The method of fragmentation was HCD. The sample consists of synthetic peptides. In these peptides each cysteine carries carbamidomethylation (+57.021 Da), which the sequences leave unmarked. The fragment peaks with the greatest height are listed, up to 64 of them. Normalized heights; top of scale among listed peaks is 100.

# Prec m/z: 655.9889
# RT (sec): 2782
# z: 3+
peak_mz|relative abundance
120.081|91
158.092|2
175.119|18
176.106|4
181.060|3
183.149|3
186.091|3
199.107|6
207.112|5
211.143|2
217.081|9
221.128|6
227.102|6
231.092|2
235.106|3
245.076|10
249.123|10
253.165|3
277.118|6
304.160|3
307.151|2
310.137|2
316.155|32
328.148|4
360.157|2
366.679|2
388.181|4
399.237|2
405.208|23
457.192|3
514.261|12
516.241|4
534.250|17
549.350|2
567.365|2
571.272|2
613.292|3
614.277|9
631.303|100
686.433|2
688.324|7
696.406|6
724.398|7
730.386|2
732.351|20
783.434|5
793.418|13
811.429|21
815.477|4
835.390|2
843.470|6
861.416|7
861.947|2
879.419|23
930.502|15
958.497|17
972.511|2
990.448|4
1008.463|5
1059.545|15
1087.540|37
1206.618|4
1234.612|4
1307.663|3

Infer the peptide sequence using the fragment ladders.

The precursor at m/z 655.9889 with charge 3+ has a neutral mass of 1964.945 Da.

y ladder, read from the C-terminal end, beginning with water plus a proton (19.018):
y1 175.119: +156.101 = R
y2 304.160: +129.041 = E
y3 405.208: +101.048 = T
y4 534.250: +129.042 = E
y5 631.303: +97.053 = P
y6 732.351: +101.048 = T
y7 879.419: +147.068 = F
y8 1008.463: +129.044 = E
End of the y ladder to MH+: 957.49 = an unresolved gap

b series (read from the N-terminus; start 1.007, a proton):
b2 245.076: +244.069 = a gap that could be D + E, or M(+15.99) + P
b4 514.261: +269.185 = a gap that could be L/I + R
b6 724.398: +210.137 = a gap that could be L/I + P
b7 811.429: +87.031 = S
b8 958.497: +147.068 = F
b9 1087.540: +129.043 = E
b10 1234.612: +147.072 = F

That gives [gap 244.069][gap 269.185][gap 210.137]SFEFTPETER; these steps do not settle the rest.

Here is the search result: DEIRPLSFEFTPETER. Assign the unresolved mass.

244.069: DE, 244.070 by calculation
269.185: IR, 269.185 by calculation
210.137: PL, 210.137 by calculation
Peptide mass: 1964.948 Da (calculated).

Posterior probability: 0.99
Ions assigned:
120.081  Imm-F
158.092  y1-NH3
175.119  y1
183.149  PL-CO internal
199.107  TP internal
207.112  SF-CO internal
211.143  PL internal
217.081  a2
227.102  PE internal
235.106  SF internal
245.076  b2
249.123  b4-NH3 2+
277.118  FE internal
304.160  y2
307.151  y5-H2O 2+
310.137  TPE-H2O internal
316.155  y5 2+
328.148  TPE internal
366.679  y6 2+
388.181  y3-NH3
399.237  EIR internal
405.208  y3
457.192  PETE internal
514.261  b4
516.241  y4-H2O
534.250  y4
613.292  y5-H2O
614.277  y5-NH3
631.303  y5
696.406  a6
724.398  b6
732.351  y6
783.434  a7
793.418  b7-H2O
811.429  b7
861.416  y7-H2O
879.419  y7
930.502  a8
958.497  b8
990.448  y8-H2O
1008.463  y8
1059.545  a9
1087.540  b9
1206.618  a10
1234.612  b10